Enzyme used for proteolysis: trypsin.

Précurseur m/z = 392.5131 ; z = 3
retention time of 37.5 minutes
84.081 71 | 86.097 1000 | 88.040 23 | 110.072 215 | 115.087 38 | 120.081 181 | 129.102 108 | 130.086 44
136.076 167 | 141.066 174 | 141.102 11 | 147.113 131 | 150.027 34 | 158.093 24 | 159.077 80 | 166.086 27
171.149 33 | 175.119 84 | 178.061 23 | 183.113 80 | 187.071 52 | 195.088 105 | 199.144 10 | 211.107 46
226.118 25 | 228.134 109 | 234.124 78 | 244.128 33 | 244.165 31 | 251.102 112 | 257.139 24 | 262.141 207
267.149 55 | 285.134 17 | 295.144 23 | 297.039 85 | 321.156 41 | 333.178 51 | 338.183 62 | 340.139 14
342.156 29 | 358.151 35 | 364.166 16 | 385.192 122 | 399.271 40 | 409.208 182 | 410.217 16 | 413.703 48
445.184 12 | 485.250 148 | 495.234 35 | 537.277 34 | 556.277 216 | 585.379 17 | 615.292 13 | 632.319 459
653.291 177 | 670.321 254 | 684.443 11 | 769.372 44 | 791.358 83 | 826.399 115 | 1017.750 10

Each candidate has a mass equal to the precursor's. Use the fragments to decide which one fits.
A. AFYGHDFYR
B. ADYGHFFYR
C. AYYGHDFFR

B, peptide ADYGHFFYR. Matched b and y ions stand at 3 for A, 10 for B and 1 for C.

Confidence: 99%
Labelled peaks:
  88.040 imm. D
  110.072 imm. H
  120.081 imm. F
  136.076 imm. Y
  158.093 y1-NH3
  159.077 a2
  175.119 y1
  187.071 b2
  321.156 y2-NH3
  338.183 y2
  342.156 internal GHF
  358.151 internal YGH
  385.192 y5²⁺
  413.703 y6²⁺
  485.250 y3
  495.234 y7²⁺
  615.292 y4-NH3
  632.319 y4
  769.372 y5
  826.399 y6